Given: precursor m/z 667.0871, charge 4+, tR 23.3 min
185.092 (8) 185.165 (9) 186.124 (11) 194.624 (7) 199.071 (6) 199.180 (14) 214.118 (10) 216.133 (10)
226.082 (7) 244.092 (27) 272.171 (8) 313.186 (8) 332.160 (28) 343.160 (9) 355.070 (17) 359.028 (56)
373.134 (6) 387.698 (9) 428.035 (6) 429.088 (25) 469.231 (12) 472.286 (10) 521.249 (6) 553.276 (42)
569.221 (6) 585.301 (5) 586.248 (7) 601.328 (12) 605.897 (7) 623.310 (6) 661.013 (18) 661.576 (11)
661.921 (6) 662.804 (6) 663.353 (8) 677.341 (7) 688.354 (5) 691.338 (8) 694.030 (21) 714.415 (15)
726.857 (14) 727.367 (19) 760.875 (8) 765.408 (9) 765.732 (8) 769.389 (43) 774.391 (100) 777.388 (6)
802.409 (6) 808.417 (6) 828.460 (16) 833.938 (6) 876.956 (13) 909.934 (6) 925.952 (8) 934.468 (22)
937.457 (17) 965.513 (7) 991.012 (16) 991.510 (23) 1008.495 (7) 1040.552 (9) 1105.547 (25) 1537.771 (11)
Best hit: DGAENVVIDSKPDVFNHNLETVPR
Confidence in the match: confident, 99%
Also possible: none close
Mods: none
Calculated monoisotopic mass: 2664.3144 Da
Precursor mass error: +1.8 ppm
Share of listed intensity explained: 39%
Bonds covered: 15 of 23
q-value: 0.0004
From protein: Lipoyl synthase (lipA, B8GW82)
Protein's organism: Caulobacter vibrioides
Order not fixed by the main ion series: D1-A3, N5-V6, S10-K11, P12-D13, V14-N16, P23-R24
Fragment assignments:
m/z 186.12: y3²⁺
m/z 226.08: b3-H2O
m/z 244.09: b3
m/z 272.17: y2
m/z 313.19: int. NVV
m/z 343.16: int. ENV
m/z 373.13: b4
m/z 472.29: y4
m/z 569.22: b6-NH3
m/z 586.25: b6
m/z 601.33: y5
m/z 623.31: y16³⁺
m/z 661.01: y17³⁺
m/z 663.35: y11²⁺
m/z 694.03: y18³⁺
m/z 714.42: y6
m/z 760.88: y13-NH3²⁺
m/z 769.39: y13²⁺
m/z 828.46: y7
m/z 876.96: y15²⁺
m/z 925.95: y16-NH3²⁺
m/z 934.47: y16²⁺
m/z 965.51: y8
m/z 991.01: y17²⁺
m/z 991.51: y17²⁺ 13C
m/z 1040.55: y18²⁺
m/z 1537.77: y13

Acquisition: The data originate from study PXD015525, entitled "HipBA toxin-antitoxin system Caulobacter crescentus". Biological source: Caulobacter vibrioides NA1000. Sample details: strain: NA1000; material: cells; genotype: wild type; time: exponential phase; medium: PYE; extract: SCX fraction, IMAC phosphopeptide enrichment. Protein cleavage by trypsin. Fragment spectra were generated by HCD and measured on Q Exactive.